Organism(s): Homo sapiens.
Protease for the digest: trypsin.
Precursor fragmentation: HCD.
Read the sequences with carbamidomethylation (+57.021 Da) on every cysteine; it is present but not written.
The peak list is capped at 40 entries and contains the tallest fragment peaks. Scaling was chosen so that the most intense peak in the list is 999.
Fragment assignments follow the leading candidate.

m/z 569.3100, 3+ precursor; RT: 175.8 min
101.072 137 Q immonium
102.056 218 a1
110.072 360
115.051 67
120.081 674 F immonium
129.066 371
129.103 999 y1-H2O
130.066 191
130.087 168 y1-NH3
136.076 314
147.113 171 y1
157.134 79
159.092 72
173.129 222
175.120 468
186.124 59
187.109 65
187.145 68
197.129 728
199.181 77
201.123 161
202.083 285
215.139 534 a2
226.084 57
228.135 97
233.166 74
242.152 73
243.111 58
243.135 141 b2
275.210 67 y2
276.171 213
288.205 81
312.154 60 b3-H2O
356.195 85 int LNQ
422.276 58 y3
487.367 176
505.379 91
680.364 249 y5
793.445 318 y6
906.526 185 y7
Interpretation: EISNLNQLIEEFKK at M+1 (prob. 0.85)
Monoisotopic mass: 1703.9094 Da; Cleavages seen: 7 of 13; Protein: Golgin subfamily B member 1 (GOLGB1, Q14789); Protein positions: 717-730; Organism: Homo sapiens; Precursor neutral mass: 1704.908 Da (M+1 peak)